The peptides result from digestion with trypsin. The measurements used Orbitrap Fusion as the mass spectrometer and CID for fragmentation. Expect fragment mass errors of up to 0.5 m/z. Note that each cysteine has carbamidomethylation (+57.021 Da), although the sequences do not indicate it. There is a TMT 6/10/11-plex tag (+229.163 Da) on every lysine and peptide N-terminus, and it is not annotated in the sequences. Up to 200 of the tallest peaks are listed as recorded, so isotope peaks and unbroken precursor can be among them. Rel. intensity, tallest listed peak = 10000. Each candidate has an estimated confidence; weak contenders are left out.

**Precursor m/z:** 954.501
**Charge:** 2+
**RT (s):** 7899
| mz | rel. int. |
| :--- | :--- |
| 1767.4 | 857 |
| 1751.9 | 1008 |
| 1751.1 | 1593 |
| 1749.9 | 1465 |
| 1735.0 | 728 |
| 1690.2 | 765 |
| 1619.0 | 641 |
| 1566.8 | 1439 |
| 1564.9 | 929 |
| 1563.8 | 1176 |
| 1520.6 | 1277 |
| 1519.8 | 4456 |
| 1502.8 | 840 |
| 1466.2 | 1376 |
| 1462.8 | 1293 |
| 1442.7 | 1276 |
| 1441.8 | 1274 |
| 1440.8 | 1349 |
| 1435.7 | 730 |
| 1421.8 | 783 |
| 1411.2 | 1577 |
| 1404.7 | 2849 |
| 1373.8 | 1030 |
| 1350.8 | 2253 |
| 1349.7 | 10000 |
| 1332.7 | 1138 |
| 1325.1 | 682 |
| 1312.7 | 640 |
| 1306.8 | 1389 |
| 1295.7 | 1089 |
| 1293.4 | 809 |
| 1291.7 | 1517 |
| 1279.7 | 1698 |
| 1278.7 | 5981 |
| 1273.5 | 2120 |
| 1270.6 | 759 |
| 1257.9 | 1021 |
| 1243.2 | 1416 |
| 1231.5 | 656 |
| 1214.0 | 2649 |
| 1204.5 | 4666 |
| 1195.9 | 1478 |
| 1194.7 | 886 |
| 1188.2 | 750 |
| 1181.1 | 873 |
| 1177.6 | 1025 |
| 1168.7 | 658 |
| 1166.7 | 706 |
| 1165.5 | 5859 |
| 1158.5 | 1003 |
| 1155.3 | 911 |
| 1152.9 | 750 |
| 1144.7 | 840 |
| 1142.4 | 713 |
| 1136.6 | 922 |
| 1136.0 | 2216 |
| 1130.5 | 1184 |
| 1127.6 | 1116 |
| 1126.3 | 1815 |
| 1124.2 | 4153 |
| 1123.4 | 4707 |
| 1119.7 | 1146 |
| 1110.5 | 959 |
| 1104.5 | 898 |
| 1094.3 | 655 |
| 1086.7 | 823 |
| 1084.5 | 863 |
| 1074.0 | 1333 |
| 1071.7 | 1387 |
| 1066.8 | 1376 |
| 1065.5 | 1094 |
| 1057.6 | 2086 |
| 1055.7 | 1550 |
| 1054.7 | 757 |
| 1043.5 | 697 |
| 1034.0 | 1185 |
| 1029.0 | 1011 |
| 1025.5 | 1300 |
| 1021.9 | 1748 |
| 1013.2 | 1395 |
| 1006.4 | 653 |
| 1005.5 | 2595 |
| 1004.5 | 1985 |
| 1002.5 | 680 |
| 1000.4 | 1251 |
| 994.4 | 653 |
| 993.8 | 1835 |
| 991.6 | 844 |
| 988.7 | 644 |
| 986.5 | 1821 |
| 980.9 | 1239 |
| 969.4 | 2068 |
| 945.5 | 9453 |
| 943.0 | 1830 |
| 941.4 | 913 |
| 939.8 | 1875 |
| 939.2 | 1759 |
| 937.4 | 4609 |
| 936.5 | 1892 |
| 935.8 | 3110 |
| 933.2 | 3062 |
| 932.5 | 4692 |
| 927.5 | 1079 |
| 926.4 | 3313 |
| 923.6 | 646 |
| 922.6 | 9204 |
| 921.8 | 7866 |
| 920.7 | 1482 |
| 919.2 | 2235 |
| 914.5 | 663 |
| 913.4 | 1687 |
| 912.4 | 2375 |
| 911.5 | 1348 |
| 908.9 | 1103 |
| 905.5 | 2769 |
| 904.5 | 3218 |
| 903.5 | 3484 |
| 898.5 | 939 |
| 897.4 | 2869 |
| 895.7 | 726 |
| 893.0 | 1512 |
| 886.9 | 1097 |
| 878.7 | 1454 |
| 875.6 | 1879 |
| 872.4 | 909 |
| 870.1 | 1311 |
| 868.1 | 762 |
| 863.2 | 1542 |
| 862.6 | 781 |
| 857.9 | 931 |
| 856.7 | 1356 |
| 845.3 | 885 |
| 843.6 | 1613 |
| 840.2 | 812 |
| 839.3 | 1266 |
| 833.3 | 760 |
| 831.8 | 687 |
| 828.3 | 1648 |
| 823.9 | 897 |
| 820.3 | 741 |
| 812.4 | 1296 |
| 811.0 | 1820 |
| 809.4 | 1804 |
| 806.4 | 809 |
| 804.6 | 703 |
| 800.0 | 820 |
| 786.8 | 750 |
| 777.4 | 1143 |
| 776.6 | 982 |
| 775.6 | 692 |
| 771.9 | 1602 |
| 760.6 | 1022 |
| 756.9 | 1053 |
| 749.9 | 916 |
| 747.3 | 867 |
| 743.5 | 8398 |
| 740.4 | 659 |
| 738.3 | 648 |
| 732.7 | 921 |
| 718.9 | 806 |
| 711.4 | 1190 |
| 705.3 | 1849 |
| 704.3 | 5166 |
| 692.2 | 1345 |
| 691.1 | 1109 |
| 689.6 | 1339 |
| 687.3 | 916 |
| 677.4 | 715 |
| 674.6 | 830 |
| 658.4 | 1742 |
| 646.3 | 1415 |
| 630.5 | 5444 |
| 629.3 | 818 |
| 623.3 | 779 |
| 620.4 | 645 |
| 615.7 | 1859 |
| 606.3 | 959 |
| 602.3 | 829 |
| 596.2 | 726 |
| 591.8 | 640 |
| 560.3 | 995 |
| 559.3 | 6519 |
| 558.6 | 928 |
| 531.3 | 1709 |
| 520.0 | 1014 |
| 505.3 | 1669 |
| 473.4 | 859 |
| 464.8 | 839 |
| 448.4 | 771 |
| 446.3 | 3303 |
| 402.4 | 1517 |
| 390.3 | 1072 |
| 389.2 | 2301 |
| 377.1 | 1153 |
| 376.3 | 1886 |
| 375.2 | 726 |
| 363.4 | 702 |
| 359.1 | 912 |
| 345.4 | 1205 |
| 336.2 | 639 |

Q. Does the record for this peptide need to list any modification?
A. None to report.

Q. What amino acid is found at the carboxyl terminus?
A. R = arginine.

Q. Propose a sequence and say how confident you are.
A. {"DTIALCTAESIDTLR": "almost certain"}

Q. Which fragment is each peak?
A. 1349.7 -> y12, 945.5 -> prec-18^2, 743.5 -> b5, 559.3 -> b3, 1278.7 -> y11, 1165.5 -> y10, 630.5 -> b4, 704.3 -> y6, 1204.5 -> b9, 1519.8 -> b12, 903.5 -> b6, 446.3 -> b2, 904.5 -> y8, 1404.7 -> b11, 1005.5 -> y9, 389.2 -> y3, 1350.8 -> y12 M+1, 1057.6 -> b8-18, 1004.5 -> b7, 875.6 -> a6, 705.3 -> y6 M+1, 986.5 -> b7-18, 531.3 -> a3, 1279.7 -> y11 M+1, 1291.7 -> b10, 1462.8 -> y13, 1520.6 -> b12 M+1, 345.4 -> b1, 1563.8 -> y14, 560.3 -> b3 M+1, 1564.9 -> y14 M+1, 602.3 -> a4, 833.3 -> y7, 1006.4 -> y9 M+1

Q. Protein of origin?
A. Phospholipid-transporting ATPase IG (ATP11C, Q8NB49), residues 195 to 209.

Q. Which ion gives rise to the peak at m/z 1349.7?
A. m/z 1349.7 corresponds to y12, i.e. the last 12 residues (ALCTAESIDTLR), charge 1+.

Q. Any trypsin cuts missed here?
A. Zero.

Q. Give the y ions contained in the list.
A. y3, y6, y7, y8, y9, y10, y11, y12, y13 and y14.